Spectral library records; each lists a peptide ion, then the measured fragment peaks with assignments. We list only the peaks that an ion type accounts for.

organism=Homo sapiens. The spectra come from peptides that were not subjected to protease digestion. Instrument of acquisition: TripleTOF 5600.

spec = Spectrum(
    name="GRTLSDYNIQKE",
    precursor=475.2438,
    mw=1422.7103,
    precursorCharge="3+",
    peaks=[(136.07, 384, "immonium Y"), (276.15, 453, "y2+"), (386.20, 372, "y3-H2O+"), (387.18, 257, "y3-NH3+"), (387.20, 184, "y3-H2O+ isotope"), (404.21, 278, "y3+"), (428.27, 164, "b4+"), (515.29, 168, "b5+"), (517.29, 340, "y4+"), (597.28, 161, "y10-NH3++"), (614.31, 151, "y5-NH3+"), (630.33, 1000, "b6+"), (765.39, 206, "a7+"), (793.38, 541, "b7+"), (907.43, 280, "b8+"), (1210.57, 151, "y10+")]
)
ID confidence: 99%

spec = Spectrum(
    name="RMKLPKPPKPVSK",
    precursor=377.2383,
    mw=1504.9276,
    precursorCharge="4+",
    peaks=[(129.10, 866, "y1-H2O+"), (234.14, 267, "y2+"), (265.17, 360, "b4++"), (305.17, 164, "b5-NH3++"), (323.20, 1000, "PKP internal"), (416.25, 750, "b3+"), (426.27, 169, "b7++"), (430.26, 952, "y4+"), (451.30, 526, "KPPK internal"), (501.33, 398, "a4+"), (511.31, 202, "b4-H2O+"), (529.33, 254, "b4+"), (538.84, 277, "b9++"), (752.47, 304, "y7+"), (754.47, 166, "b6+"), (977.59, 150, "y9+"), (1076.65, 617, "b9+")]
)
ID confidence: 99%